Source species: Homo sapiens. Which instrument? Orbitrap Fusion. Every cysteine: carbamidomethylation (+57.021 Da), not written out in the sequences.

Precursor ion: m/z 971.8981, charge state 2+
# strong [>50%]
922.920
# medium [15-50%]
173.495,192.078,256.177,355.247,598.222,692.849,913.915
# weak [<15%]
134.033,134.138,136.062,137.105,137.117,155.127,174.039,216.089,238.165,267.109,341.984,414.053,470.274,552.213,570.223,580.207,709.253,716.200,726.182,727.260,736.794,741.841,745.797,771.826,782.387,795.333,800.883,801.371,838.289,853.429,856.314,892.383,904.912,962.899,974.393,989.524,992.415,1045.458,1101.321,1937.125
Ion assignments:
y1 +K[+8.0142]: 155.127
y2 +T: 256.177
y3 +V: 355.247
y4 +D: 470.274
y12 2+: 741.841
b5: 598.222
b6 +E: 727.260
b7 +E: 856.314
b8 +K[+8.0142]: 992.415
y1-H2O: 137.117
y2-H2O: 238.165
y7-H3PO4: 782.387
y8-H3PO4: 853.429
y9-H3PO4: 989.524
y12-H3PO4 2+: 692.849
y14-H3PO4 2+: 800.883
b5-H2O: 580.207
b6-H2O: 709.253
b7-H2O: 838.289
b8-H2O: 974.393
b13-H3PO4 2+: 745.797
b14-H3PO4 2+: 795.333
a5: 570.223
parent-H3PO4 2+: 922.920
parent-H2O 2+: 962.899
int. HE: 267.109
y14-H3PO4 2+ M+1: 801.371
Interpretation: EDTDHEEK[+8.0142]AS[+79.9663]NEDVTK[+8.0142] (99%)
Mods: a heavy SILAC label on K8, phosphorylation on S10 and a heavy SILAC label on K16 | Elemental formula: C61[13C]12H116N17[15N]4O38P | Monoisotopic mass: 1941.7812 Da | Share of listed intensity explained: 63% | Cleavages seen: 9 of 15 | Source protein: PC4 and SFRS1-interacting protein (PSIP1, O75475) | Taxon: Homo sapiens | Residues the ladder does not order: E1-D4, A9-E12